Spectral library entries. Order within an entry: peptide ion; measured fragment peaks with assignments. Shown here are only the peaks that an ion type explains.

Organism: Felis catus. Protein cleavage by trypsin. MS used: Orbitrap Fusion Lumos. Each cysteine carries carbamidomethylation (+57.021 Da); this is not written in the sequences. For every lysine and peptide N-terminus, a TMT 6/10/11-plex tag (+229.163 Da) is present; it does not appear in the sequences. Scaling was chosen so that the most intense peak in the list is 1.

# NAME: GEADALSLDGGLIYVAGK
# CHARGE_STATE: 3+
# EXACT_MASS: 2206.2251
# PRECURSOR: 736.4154
#Product m/z,Abundance,Annotation
136.0751,0.40,imm Y
201.1223,0.09,internal LS
230.1693,0.26,whole tag
258.1075,0.10,internal ADA
316.1490,0.12,internal SLD
376.2746,0.26,y1
433.2961,1.00,y2
504.3330,0.99,y3
602.2968,0.27,b4
603.4009,0.53,y4
673.3339,0.50,b5
766.4637,0.82,y5
786.4172,0.83,b6
855.4382,0.40,b7-H2O
873.4488,0.48,b7
879.5490,0.24,y6
968.5192,0.07,b8-H2O
986.5398,0.12,b8
1101.5593,0.16,b9
1215.6011,0.61,b11
1328.6862,0.27,b12
Reliability: 99%

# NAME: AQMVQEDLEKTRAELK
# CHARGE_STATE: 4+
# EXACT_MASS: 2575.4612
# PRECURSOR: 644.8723
#Product m/z,Abundance,Annotation
230.1695,0.62,whole tag
376.2751,0.50,y1
429.2655,0.29,b2
489.3572,0.14,y2
515.9952,1.00,y9³⁺
554.3373,0.23,y10³⁺
560.3057,0.36,b3
640.3723,0.17,p-H2O⁴⁺
640.6195,0.22,p-NH3⁴⁺
659.3770,0.14,b4
831.0022,0.21,y10²⁺
895.5228,0.19,y11²⁺
1031.5006,0.38,b7
Reliability: 99%

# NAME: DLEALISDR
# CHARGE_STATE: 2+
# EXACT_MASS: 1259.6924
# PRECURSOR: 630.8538
#Product m/z,Abundance,Annotation
158.0914,0.13,y1-NH3
175.1179,1.00,y1
230.1689,0.51,whole tag
273.1181,0.10,y2-NH3
345.1953,0.59,b1
360.1495,0.21,y3-NH3
430.2844,0.12,a2
458.2784,0.29,b2
559.3257,0.10,a3
587.3203,0.40,b3
603.3408,0.09,y5
621.8446,0.22,p-H2O²⁺
658.3567,0.75,b4
674.3781,0.22,y6
771.4404,1.00,b5
803.4245,0.16,y7
884.5238,0.33,b6
916.5031,0.41,y8
1086.5762,0.48,b8
Reliability: 99%

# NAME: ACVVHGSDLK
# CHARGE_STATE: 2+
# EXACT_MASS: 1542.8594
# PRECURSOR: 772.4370
#Product m/z,Abundance,Annotation
230.1698,0.85,whole tag
273.2126,0.13,a1
301.2077,0.11,b1
376.2761,0.36,y1
433.2432,0.18,a2
461.2382,0.53,b2
489.3599,0.71,y2
532.3116,0.43,a3
560.3060,0.81,b3
604.3854,0.11,y3
631.3797,0.18,a4
659.3741,0.89,b4
691.4190,0.15,y4
748.4403,0.96,y5
768.4395,0.17,a5
796.4338,0.42,b5
853.4535,0.14,b6
885.4996,1.00,y6
984.5673,0.36,y7
1055.5156,0.70,b8
1083.6292,0.10,y8
1243.6575,0.12,y9
Reliability: 99%

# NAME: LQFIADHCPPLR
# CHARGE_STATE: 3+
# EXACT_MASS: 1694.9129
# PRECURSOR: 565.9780
#Product m/z,Abundance,Annotation
110.0707,0.99,imm H
120.0802,0.60,imm F
175.1182,0.58,y1
230.1694,0.83,whole tag
343.2531,0.23,b1
390.2004,0.19,y6²⁺
471.3107,0.29,b2
482.3066,0.74,y4
618.3795,0.58,b3
642.3359,0.41,y5
779.3970,0.24,y6
917.5269,1.00,b6
Reliability: 99%

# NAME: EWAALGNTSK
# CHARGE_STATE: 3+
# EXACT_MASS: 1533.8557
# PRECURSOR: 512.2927
#Product m/z,Abundance,Annotation
230.1697,0.41,whole tag
330.6971,0.07,y4-H2O²⁺
331.2166,0.08,a1
359.2116,0.14,b1
376.2754,0.53,y1
463.3071,0.44,y2
545.2925,0.18,b2
564.3545,0.25,y3
616.3285,0.66,b3
659.3737,0.08,a4
678.3965,0.09,y4
687.3655,1.00,b4
717.4127,0.08,y5-H2O
718.3926,0.20,y5-NH3
735.4211,0.10,y5
800.4493,0.14,b5
857.4697,0.22,b6
Reliability: 99%